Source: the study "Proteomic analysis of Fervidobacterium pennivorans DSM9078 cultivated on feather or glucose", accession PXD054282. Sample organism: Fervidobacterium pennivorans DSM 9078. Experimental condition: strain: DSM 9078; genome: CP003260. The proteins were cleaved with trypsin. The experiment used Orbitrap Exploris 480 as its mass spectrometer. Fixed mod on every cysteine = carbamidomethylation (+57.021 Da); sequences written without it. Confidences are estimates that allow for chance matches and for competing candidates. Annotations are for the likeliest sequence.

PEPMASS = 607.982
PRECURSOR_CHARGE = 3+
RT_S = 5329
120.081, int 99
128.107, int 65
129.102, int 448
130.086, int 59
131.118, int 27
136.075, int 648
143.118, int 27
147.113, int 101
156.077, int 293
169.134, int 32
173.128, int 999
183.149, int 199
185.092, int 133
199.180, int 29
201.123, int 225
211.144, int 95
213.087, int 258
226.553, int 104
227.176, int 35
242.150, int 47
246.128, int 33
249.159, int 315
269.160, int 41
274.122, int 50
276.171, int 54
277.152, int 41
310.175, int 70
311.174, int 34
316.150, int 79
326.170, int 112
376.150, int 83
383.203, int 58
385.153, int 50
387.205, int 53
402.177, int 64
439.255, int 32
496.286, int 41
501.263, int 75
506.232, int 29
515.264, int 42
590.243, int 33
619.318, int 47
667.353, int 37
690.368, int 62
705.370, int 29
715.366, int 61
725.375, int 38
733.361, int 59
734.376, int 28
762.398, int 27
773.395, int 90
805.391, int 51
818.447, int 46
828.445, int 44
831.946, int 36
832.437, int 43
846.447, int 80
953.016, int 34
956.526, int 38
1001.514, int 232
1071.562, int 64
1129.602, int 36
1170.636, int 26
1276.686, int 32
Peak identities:
ion	m/z
y1	147.113
y2	310.175
y5	715.366
y6	828.445
y8	1071.562
y9	1170.636
y10++	667.353
y12++	773.395
b2	277.152
y1-H2O	129.102
y1-NH3	130.086
b6-H2O	733.361
a2	249.159
int. LPD	326.170
int. PDY	376.150
int. PDYVD	590.243
imm Y	136.075
Peptide call: YLPDYVDKIYELYK, probability 99%
Mods: none
Calculated mass: 1820.9237 Da
Explained intensity: 35%
Protein: sucrose-phosphate synthase (Ferpe_0508, H9UAV3)
Position in protein: 102-115